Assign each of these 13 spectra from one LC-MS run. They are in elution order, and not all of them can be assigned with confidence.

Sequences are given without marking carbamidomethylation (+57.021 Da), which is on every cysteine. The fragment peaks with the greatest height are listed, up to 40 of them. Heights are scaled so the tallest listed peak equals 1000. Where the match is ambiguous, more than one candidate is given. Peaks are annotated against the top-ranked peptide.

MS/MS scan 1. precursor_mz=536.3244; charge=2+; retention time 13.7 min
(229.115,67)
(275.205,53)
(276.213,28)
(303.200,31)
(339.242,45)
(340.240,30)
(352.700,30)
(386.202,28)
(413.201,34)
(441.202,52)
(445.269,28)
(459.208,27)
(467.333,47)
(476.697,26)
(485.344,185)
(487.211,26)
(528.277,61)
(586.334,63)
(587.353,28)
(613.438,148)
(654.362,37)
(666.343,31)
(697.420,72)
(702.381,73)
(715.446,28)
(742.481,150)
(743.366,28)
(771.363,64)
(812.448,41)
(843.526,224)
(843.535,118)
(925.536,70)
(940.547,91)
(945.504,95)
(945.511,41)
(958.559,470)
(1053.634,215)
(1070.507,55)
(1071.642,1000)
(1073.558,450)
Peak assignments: no ion series assigned
Ranked matches: none found
Several fragments fit a peptide of similar m/z: GADKDAAAAVGK (2+, m/z 537.28): 303.20 -> y(3) | 587.35 -> y(7) | 702.38 -> y(8) | 771.36 -> b(9) | 945.50 -> y(10)

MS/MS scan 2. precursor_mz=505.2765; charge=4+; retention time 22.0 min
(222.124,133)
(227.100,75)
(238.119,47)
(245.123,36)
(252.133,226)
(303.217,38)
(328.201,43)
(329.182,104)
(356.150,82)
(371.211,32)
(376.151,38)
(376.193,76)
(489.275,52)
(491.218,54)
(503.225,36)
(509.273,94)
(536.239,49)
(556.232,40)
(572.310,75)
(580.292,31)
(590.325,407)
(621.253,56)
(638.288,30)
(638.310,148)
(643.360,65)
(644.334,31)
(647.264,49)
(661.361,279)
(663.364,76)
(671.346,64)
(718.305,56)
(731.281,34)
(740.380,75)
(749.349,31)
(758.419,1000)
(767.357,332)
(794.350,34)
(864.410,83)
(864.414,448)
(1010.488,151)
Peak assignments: no ion series assigned
Ranked matches: no reliable match

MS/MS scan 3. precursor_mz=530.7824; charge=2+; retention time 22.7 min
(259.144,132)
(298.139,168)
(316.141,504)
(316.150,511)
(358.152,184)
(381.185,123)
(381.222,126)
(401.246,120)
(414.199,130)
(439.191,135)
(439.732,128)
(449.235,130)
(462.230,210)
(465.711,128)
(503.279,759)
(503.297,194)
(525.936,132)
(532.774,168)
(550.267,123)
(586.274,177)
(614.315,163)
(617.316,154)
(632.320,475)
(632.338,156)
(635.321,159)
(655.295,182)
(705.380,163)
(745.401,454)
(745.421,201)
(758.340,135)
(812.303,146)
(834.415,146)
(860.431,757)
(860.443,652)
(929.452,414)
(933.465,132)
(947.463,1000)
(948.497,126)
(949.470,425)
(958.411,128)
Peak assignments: 745.40 -> y(7) | 860.43 -> y(8) | 947.46 -> y(9) | 316.15 -> b(3) | 929.45 -> y(9)-H2O | 298.14 -> b(3)-H2O
Ranked matches:
#1 LSDEDVAALK - weak

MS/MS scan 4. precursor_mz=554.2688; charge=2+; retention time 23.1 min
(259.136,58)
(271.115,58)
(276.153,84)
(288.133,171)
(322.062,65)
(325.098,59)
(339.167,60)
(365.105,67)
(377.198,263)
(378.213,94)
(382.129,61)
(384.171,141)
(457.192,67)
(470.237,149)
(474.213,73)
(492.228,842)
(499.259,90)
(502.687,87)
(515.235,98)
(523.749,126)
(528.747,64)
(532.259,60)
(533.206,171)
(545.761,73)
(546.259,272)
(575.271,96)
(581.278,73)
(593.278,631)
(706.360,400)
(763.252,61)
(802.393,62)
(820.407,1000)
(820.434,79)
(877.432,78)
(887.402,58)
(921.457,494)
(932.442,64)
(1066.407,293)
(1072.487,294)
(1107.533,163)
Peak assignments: no ion series assigned
Ranked matches: unknown

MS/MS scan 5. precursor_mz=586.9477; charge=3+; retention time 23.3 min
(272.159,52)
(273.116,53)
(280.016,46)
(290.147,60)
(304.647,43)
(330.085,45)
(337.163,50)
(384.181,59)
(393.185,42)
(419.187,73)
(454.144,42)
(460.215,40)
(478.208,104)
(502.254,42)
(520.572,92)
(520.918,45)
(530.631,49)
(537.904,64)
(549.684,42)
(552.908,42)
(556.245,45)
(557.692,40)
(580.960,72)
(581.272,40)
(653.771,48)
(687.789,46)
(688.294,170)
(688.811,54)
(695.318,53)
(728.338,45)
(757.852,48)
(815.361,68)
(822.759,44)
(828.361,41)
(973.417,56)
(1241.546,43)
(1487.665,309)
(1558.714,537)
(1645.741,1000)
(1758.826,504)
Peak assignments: no ion series assigned
Ranked matches: no peptide assigned

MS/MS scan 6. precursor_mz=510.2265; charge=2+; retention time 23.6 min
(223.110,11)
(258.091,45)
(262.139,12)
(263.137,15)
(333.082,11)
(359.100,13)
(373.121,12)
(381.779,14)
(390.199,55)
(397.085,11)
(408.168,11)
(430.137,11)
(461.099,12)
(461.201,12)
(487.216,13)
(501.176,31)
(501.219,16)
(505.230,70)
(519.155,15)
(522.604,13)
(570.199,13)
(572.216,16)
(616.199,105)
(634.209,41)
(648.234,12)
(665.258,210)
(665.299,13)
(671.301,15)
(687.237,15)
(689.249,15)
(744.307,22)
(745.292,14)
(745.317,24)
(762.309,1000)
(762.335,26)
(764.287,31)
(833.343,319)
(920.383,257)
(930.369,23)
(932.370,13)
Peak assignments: 262.14 -> y(2) | 390.20 -> y(4) | 762.34 -> y(7)-H2O | 501.22 -> precursor-H2O++
Ranked matches:
#1 (-17.03)-QQM(+15.99)DKGADK - very weak

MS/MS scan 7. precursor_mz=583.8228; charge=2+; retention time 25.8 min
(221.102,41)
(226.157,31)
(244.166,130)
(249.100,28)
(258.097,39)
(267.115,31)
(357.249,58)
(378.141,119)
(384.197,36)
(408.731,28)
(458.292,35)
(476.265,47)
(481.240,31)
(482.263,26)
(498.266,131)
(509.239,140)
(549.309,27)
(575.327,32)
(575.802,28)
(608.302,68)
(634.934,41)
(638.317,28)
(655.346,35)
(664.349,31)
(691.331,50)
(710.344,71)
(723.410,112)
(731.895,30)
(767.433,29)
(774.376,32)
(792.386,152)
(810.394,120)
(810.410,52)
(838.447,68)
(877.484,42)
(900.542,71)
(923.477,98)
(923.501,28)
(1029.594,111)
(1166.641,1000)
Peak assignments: no ion series assigned
Ranked matches: unidentified

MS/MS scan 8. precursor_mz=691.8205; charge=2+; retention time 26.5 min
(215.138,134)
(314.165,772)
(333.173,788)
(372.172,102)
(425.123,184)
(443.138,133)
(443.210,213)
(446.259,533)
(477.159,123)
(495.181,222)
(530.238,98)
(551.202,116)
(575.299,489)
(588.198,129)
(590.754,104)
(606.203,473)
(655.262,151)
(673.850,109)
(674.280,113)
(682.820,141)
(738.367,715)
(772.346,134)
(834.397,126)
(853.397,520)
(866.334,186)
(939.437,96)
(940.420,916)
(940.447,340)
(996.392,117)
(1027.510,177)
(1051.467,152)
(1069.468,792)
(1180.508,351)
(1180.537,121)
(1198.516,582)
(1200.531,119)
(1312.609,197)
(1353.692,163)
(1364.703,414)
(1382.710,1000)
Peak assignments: no ion series assigned
Ranked matches: no confident match

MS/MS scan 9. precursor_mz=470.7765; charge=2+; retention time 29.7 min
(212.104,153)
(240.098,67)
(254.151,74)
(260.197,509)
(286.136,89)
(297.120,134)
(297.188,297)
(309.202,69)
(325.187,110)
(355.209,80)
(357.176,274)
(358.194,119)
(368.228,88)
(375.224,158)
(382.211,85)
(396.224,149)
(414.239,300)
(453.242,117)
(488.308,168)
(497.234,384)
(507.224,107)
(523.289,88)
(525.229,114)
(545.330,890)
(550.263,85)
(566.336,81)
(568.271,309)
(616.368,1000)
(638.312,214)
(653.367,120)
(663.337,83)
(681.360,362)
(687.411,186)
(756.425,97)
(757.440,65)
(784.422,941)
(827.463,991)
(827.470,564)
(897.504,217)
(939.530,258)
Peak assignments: no ion series assigned
Ranked matches: not identified

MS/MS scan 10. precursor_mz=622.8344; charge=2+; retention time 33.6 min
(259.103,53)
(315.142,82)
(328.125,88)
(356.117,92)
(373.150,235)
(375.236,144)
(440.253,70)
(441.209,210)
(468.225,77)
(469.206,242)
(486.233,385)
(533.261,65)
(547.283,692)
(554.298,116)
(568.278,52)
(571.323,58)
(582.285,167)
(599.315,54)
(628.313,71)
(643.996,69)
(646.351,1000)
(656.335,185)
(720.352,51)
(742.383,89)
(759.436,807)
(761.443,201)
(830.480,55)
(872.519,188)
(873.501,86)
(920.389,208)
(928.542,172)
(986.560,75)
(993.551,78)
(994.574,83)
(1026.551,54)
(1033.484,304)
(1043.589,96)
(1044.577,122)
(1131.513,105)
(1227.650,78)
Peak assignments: no ion series assigned
Ranked matches: none found

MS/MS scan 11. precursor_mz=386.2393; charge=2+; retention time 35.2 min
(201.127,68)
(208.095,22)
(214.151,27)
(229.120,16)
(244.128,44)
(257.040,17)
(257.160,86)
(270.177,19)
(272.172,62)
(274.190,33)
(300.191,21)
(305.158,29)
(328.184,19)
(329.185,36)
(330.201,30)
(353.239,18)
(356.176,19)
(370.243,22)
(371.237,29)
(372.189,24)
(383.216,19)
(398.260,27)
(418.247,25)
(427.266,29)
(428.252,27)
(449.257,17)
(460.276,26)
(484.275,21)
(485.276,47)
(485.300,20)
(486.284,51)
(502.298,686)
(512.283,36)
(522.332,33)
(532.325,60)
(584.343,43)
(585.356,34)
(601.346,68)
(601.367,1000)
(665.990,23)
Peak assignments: 274.19 -> y(2) | 502.30 -> y(4) | 601.37 -> y(5) | 270.18 -> b(3) | 257.16 -> y(2)-NH3 | 370.24 -> y(3)-NH3 | 485.28 -> y(4)-NH3 | 584.34 -> y(5)-NH3 | 229.12 -> internal DL
Ranked matches:
#1 GLVDLVR - very weak

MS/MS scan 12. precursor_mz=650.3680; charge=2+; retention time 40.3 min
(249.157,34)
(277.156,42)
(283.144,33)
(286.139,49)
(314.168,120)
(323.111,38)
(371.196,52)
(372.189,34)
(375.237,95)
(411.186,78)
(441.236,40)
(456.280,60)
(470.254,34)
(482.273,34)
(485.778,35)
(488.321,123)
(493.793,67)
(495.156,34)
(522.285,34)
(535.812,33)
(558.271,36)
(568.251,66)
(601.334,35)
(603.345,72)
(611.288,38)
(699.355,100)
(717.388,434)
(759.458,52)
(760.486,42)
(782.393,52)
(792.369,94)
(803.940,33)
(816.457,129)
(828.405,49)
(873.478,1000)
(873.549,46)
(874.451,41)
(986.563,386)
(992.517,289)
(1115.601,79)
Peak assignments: 375.24 -> y(3) | 488.32 -> y(4) | 603.35 -> y(5) | 717.39 -> y(6) | 816.46 -> y(7) | 873.48 -> y(8) | 986.56 -> y(9) | 1115.60 -> y(10) | 314.17 -> b(3)
Ranked matches:
#1 ALEIGVNDILSR - strong
Mods: none | Formula: C56H98N16O19 | Bond coverage: 8 of 11 | Residues the ladder does not order: A1-L2, L10-R12

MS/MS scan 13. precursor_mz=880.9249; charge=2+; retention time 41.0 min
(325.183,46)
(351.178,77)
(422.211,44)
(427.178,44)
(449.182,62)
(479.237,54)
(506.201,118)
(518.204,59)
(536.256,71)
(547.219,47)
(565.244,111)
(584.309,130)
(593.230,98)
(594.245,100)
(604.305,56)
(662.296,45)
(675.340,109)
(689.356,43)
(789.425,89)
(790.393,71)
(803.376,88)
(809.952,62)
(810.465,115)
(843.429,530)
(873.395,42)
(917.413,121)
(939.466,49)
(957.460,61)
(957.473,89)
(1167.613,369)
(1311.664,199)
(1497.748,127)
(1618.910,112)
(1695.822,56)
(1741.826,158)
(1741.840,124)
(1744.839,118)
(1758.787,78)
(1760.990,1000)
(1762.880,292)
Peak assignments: no ion series assigned
Ranked matches: unknown
Several fragments fit a peptide of similar m/z: DFWGSPLNPAADSAVGR (2+, m/z 880.42): 449.18 -> b(3) | 506.20 -> b(4) | 604.31 -> y(6) | 675.34 -> y(7) | 803.38 -> b(7) | 843.43 -> y(9) | 917.41 -> b(8) | 957.47 -> y(10) | 1167.61 -> y(12) | 1311.66 -> y(14) | 1497.75 -> y(15)

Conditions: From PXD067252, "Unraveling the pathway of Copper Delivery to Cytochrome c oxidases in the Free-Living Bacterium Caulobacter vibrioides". Species sampled: Caulobacter vibrioides NA1000. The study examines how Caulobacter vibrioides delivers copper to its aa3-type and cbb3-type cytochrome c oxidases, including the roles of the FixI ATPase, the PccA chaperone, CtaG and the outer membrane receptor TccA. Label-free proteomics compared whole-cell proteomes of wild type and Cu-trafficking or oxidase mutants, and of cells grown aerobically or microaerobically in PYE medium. Experimental condition: strain: NA1000; material: whole cells. Enzymatic digestion was performed using trypsin. What were the spectra measured on? timsTOF Pro.